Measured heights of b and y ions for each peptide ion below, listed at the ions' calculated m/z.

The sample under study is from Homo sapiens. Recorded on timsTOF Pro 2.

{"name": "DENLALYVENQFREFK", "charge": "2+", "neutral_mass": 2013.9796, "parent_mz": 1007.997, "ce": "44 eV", "mass_to_charge": [294.181, 359.120, 423.224, 472.204, 543.241, 579.325, 656.325, 726.393, 819.388, 918.457, 968.495, 1047.499, 1097.537, 1196.606, 1359.669, 1472.753, 1543.790], "height": [90, 59, 48, 82, 88, 36, 79, 22, 83, 34, 63, 73, 39, 100, 63, 74, 29], "ion": ["y2", "b3", "y3", "b4", "b5", "y4", "b6", "y5", "b7", "b8", "y7", "b9", "y8", "y9", "y10", "y11", "y12"]}

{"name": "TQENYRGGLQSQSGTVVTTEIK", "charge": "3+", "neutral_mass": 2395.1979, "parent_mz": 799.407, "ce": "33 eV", "mass_to_charge": [230.114, 260.197, 389.239, 473.199, 574.278, 591.335, 617.794, 625.335, 636.262, 681.823, 689.365, 690.403, 725.339, 753.850, 789.472, 792.363, 804.374, 849.385, 853.908, 890.519, 903.442, 947.541, 953.966, 962.510, 1004.490, 1019.490, 1019.532, 1034.573, 1084.053, 1147.549, 1162.631, 1249.663, 1449.672], "height": [40, 46, 20, 11, 43, 33, 83, 37, 22, 100, 35, 39, 35, 24, 51, 23, 36, 18, 43, 19, 24, 39, 31, 33, 25, 24, 28, 49, 34, 22, 18, 11, 7], "ion": ["b2", "y2", "y3", "b4", "b10++", "y5", "b11++", "y12++", "b5", "b12++", "y13++", "y6", "b13++", "b14++", "y7", "b6", "b15++", "b7", "b16++", "y8", "b17++", "y9", "b18++", "y18++", "b19++", "b9", "y19++", "y10", "y20++", "b10", "y11", "y12", "b13"]}

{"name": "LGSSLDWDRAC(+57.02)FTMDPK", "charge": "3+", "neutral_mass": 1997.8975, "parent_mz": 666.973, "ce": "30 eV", "mass_to_charge": [244.166, 458.261, 573.288, 620.776, 704.819, 713.816, 738.349, 755.343, 771.329, 820.863, 827.871, 871.387, 878.377, 914.903, 943.414, 1101.532, 1261.563], "height": [72, 47, 33, 69, 54, 49, 8, 36, 47, 69, 62, 59, 100, 95, 55, 27, 22], "ion": ["y2", "b5", "b6", "y10++", "b12++", "y11++", "y6", "b13++", "y12++", "b14++", "y13++", "y14++", "b15++", "y15++", "y16++", "b10", "b11"]}

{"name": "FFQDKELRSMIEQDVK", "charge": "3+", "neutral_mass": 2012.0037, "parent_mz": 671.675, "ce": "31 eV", "mass_to_charge": [246.181, 295.144, 423.203, 609.829, 618.309, 731.393, 738.398, 795.911, 859.941, 884.422, 908.451, 933.475, 933.956], "height": [88, 72, 73, 96, 74, 74, 79, 87, 72, 100, 96, 71, 24], "ion": ["y2", "b2", "b3", "y10++", "y5", "y6", "y12++", "y13++", "y14++", "b14++", "b7", "y15++", "b15++"]}

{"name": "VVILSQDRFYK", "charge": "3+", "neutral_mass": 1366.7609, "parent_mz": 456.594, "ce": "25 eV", "mass_to_charge": [472.235, 528.777, 585.319, 634.854, 728.373, 755.430, 856.431, 943.463, 1056.547], "height": [49, 100, 38, 76, 25, 33, 30, 24, 23], "ion": ["y7++", "y8++", "y9++", "y10++", "y5", "b7", "y6", "y7", "y8"]}